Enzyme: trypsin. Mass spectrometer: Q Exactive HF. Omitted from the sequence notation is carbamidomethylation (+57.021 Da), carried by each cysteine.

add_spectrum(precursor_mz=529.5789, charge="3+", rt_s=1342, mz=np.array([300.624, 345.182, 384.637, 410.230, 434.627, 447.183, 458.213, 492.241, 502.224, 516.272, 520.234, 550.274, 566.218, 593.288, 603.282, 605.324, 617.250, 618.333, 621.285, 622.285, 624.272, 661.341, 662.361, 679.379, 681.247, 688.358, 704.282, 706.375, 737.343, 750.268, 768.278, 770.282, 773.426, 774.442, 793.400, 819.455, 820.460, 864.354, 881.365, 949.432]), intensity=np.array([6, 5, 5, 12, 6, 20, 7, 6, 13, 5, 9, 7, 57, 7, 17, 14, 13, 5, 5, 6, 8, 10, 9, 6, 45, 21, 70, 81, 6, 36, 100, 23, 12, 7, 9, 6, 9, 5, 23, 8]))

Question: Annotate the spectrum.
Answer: 345.18 is b_6-NH3 2+; 384.64 is y_6 2+; 410.23 is b_7 2+; 492.24 is int. KYEA; 502.22 is y_4-CH4SO; 516.27 is b_4-H2O; 566.22 is y_4; 605.32 is b_5; 617.25 is y_5-CH4SO; 681.25 is y_5; 688.36 is b_6-H2O; 704.28 is y_6-CH4SO; 706.38 is b_6; 750.27 is y_6-H2O; 768.28 is y_6; 819.46 is b_7; 881.37 is y_7

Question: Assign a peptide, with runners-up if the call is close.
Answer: LKYEATISDM(+15.99)EDR - almost certain, 99%